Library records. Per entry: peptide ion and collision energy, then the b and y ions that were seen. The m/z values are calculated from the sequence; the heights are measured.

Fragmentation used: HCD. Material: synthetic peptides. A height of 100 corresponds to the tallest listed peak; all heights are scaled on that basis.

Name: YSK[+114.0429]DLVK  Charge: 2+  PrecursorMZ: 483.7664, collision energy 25
147.113 : 49 (y1)
246.181 : 18 (y2)
251.103 : 32 (b2)
359.265 : 16 (y3)
402.235 : 17 (y6^2+)
474.292 : 16 (y4)
493.241 : 5 (b3)
608.267 : 13 (b4)
716.430 : 71 (y5)
721.352 : 15 (b5)
803.462 : 100 (y6)
820.420 : 29 (b6)

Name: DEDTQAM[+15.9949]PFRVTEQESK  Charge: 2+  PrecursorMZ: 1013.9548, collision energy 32
147.113 : 36 (y1)
234.145 : 100 (y2)
245.077 : 34 (b2)
360.104 : 37 (b3)
363.187 : 29 (y3)
461.151 : 39 (b4)
491.246 : 33 (y4)
589.210 : 16 (b5)
620.289 : 17 (y5)
660.247 : 48 (b6)
721.336 : 18 (y6)
783.883 : 7 (y13^2+)
807.283 : 11 (b7)
820.405 : 9 (y7)
834.406 : 20 (y14^2+)
891.920 : 11 (y15^2+)
976.506 : 11 (y8)
1207.505 : 8 (b10)
1220.627 : 97 (y10)
1306.573 : 9 (b11)
1367.662 : 8 (y11)
1407.621 : 6 (b12)
1438.699 : 15 (y12)
1536.663 : 9 (b13)
1664.722 : 5 (b14)

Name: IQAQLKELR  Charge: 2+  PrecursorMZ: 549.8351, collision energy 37
175.119 : 20 (y1)
242.150 : 35 (b2)
288.203 : 36 (y2)
313.187 : 12 (b3)
329.716 : 2 (y5^2+)
393.745 : 2 (y6^2+)
417.246 : 15 (y3)
429.264 : 11 (y7^2+)
441.246 : 3 (b4)
493.293 : 7 (y8^2+)
545.341 : 26 (y4)
658.425 : 32 (y5)
786.483 : 26 (y6)
811.467 : 2 (b7)
857.520 : 100 (y7)
985.579 : 13 (y8)

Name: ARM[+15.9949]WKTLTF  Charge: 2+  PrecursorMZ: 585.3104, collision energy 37
166.086 : 86 (y1)
228.146 : 19 (b2)
267.134 : 100 (y2)
345.181 : 12 (b5^2+)
375.181 : 15 (b3)
395.705 : 29 (b6^2+)
452.247 : 15 (b7^2+)
502.771 : 7 (b8^2+)
561.260 : 38 (b4)
689.355 : 33 (b5)
790.403 : 19 (b6)
903.487 : 13 (b7)

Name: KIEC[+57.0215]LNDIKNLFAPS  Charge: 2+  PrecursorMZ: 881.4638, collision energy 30
203.103 : 100 (y2)
242.186 : 5 (b2)
274.140 : 22 (y3)
371.229 : 7 (b3)
421.208 : 1 (y4)
531.260 : 3 (b4)
614.821 : 10 (b10^2+)
644.344 : 10 (b5)
671.363 : 9 (b11^2+)
744.898 : 6 (b12^2+)
758.387 : 8 (b6)
776.430 : 4 (y7)
780.416 : 21 (b13^2+)
828.943 : 2 (b14^2+)
873.413 : 19 (b7)
889.514 : 2 (y8)
986.498 : 23 (b8)
1004.541 : 2 (y9)
1114.593 : 6 (b9)
1118.584 : 2 (y10)
1228.635 : 2 (b10)
1341.719 : 4 (b11)
1488.788 : 2 (b12)
1559.825 : 2 (b13)

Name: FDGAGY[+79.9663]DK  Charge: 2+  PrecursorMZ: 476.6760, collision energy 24
147.113 : 6 (y1)
262.140 : 4 (y2)
263.103 : 46 (b2)
320.124 : 16 (b3)
345.628 : 1 (y6^2+)
391.161 : 3 (b4)
505.169 : 4 (y3)
562.191 : 51 (y4)
633.228 : 12 (y5)
690.249 : 100 (y6)
805.276 : 43 (y7)

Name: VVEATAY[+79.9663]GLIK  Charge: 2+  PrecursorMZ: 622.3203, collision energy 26
147.113 : 10 (y1)
199.144 : 39 (b2)
260.197 : 6 (y2)
328.187 : 15 (b3)
399.224 : 5 (b4)
423.212 : 6 (y7^2+)
430.302 : 15 (y4)
500.271 : 3 (b5)
523.252 : 4 (y9^2+)
571.309 : 2 (b6)
572.786 : 5 (y10^2+)
673.332 : 41 (y5)
744.369 : 100 (y6)
845.417 : 32 (y7)
916.454 : 29 (y8)
1045.497 : 43 (y9)
1144.565 : 3 (y10)

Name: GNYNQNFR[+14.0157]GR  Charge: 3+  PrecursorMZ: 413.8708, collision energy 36
172.072 : 33 (b2)
175.119 : 18 (y1)
201.632 : 8 (y3^2+)
232.140 : 42 (y2)
275.166 : 26 (y4^2+)
332.188 : 32 (y5^2+)
335.135 : 2 (b3)
396.217 : 56 (y6^2+)
453.239 : 100 (y7^2+)
534.770 : 61 (y8^2+)
549.326 : 3 (y4)
663.369 : 2 (y5)

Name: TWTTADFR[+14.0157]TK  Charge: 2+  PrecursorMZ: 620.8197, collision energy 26
248.160 : 2 (y2)
288.134 : 58 (b2)
389.182 : 9 (b3)
418.277 : 2 (y3)
426.732 : 2 (y7^2+)
477.256 : 29 (y8^2+)
565.346 : 22 (y4)
570.296 : 15 (y9^2+)
676.294 : 4 (b6)
680.373 : 13 (y5)
751.410 : 19 (y6)
852.457 : 37 (y7)
953.505 : 100 (y8)
993.479 : 2 (b8)
1094.526 : 2 (b9)

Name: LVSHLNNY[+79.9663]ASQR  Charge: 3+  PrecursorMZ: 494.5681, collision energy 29
175.119 : 14 (y1)
213.160 : 17 (b2)
303.178 : 8 (y2)
389.714 : 2 (b7^2+)
390.210 : 42 (y3)
409.663 : 2 (y6^2+)
437.251 : 8 (b4)
461.247 : 63 (y4)
511.229 : 13 (b8^2+)
550.335 : 4 (b5)
591.756 : 27 (y9^2+)
635.272 : 100 (y10^2+)
664.378 : 7 (b6)
684.806 : 50 (y11^2+)
704.276 : 17 (y5)
778.421 : 20 (b7)
818.319 : 11 (y6)
932.362 : 29 (y7)
1021.450 : 2 (b8)
1045.446 : 35 (y8)

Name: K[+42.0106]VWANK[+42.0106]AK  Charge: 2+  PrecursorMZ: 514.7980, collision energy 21
147.113 : 4 (y1)
218.150 : 2 (y2)
270.181 : 45 (b2)
380.211 : 2 (y6^2+)
456.261 : 9 (b3)
502.298 : 6 (y4)
527.298 : 4 (b4)
573.336 : 16 (y5)
759.415 : 100 (y6)
858.483 : 7 (y7)
882.483 : 3 (b7)

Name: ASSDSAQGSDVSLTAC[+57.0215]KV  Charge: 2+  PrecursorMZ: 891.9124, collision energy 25
159.076 : 9 (b2)
246.108 : 2 (b3)
246.181 : 23 (y2)
361.135 : 16 (b4)
406.212 : 36 (y3)
448.167 : 18 (b5)
477.249 : 41 (y4)
519.205 : 19 (b6)
578.297 : 57 (y5)
632.814 : 3 (y12^2+)
647.263 : 27 (b7)
668.332 : 1 (y13^2+)
691.381 : 17 (y6)
704.285 : 7 (b8)
711.848 : 4 (y14^2+)
769.362 : 2 (y15^2+)
778.413 : 46 (y7)
791.317 : 5 (b9)
812.878 : 8 (y16^2+)
877.481 : 12 (y8)
906.344 : 8 (b10)
992.508 : 19 (y9)
1005.412 : 14 (b11)
1079.540 : 21 (y10)
1092.444 : 3 (b12)
1136.562 : 100 (y11)
1205.528 : 6 (b13)
1264.620 : 37 (y12)
1306.576 : 5 (b14)
1335.657 : 18 (y13)
1377.613 : 4 (b15)
1422.689 : 9 (y14)